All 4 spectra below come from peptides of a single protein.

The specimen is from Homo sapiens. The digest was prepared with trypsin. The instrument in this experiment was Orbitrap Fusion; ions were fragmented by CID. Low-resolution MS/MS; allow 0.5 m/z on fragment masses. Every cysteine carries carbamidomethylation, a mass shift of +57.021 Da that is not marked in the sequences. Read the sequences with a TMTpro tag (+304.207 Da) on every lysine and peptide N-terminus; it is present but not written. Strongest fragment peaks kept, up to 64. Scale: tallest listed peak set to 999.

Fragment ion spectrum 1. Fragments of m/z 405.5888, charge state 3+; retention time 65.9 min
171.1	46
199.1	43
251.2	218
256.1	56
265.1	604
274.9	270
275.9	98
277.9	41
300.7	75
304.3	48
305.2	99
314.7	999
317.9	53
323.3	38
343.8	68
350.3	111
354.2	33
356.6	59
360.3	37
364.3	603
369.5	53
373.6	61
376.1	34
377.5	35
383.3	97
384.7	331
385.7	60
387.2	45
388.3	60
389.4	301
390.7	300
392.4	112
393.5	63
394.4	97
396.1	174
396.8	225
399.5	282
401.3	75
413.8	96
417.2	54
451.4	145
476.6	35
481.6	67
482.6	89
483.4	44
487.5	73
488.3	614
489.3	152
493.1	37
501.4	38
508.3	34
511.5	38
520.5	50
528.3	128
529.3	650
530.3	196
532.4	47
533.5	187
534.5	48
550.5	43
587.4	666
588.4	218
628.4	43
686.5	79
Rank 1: SHVVVITR
P(correct): 0.99
Marked peaks:
314.7	b3^2
587.4	y5
529.3	b2
488.3	y4
265.1	b2^2
364.3	a1 or b4^2
389.4	y3
588.4	y5 iso1
530.3	b2 iso1
489.3	y4 iso1
392.4	b1
413.8	b5^2
686.5	y6
343.8	y6^2
628.4	b3

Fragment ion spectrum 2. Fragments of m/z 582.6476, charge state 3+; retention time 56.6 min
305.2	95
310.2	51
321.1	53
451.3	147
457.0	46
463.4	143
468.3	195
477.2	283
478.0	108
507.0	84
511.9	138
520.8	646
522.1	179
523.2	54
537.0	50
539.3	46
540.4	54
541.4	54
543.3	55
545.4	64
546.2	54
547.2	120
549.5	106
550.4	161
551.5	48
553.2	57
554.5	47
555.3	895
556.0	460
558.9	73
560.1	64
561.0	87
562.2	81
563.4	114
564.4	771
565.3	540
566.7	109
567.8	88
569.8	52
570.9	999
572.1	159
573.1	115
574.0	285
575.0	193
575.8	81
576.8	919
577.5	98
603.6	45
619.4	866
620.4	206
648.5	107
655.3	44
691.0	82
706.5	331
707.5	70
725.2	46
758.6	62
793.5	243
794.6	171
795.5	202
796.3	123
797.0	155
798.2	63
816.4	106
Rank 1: SYSSSHSSPAK
P(correct): 0.99
Marked peaks:
576.8	p-H2O^3
555.3	b2
619.4	y3
564.4	b8^2
520.8	b7^2
706.5	y4
477.2	b6^2
793.5	y5
620.4	y3 iso1
451.3	y1
511.9	b7-H2O^2
648.5	b10^2
816.4	b5
707.5	y4 iso1

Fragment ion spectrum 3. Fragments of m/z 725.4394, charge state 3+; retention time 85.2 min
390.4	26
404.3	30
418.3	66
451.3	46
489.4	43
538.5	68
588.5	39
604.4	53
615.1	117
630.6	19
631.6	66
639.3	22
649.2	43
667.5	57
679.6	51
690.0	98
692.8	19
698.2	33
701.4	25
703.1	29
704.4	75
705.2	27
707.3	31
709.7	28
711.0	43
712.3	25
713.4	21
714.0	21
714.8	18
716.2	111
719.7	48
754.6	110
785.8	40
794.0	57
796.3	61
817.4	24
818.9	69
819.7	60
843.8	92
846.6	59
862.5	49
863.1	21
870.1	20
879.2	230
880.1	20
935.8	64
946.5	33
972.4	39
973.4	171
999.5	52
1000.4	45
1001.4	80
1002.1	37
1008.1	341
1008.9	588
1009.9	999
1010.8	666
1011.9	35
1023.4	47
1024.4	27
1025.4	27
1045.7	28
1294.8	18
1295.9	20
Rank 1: IAVQTEKEESK
P(correct): 0.99
Marked peaks:
879.2	y10^2
615.1	y5^2
716.2	b4
754.6	b8^2
690.0	b7^2
843.8	y9^2
818.9	b9^2
538.5	y2
418.3	b1
796.3	y4
667.5	y3
794.0	y8^2
862.5	b10^2
451.3	y1
489.4	b2
588.5	b3
946.5	b6
817.4	b5

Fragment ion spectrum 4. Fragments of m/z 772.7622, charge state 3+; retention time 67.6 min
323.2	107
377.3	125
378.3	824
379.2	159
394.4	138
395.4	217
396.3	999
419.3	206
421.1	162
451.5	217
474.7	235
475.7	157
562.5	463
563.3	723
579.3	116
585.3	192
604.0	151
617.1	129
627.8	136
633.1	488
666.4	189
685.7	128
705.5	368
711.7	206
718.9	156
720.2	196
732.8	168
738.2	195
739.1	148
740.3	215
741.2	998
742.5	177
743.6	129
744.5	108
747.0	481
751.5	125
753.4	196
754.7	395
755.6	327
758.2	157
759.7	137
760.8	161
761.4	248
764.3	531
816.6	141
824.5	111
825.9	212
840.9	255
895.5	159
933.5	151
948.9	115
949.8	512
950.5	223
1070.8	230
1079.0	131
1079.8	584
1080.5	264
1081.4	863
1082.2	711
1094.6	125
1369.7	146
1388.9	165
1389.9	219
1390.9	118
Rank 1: NPKPCSEAASSQK
P(correct): 0.99
Marked peaks:
949.8	y12^2
747.0	b8^2
451.5	y1
825.9	b10^2
419.3	b1
711.7	b7^2
753.4	y4
666.4	y3
895.5	y6
933.5	b12^2
377.3	y4^2
579.3	y2
824.5	y5

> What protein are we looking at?
Inactive tyrosine-protein kinase PEAK1 (PEAK1, Q9H792).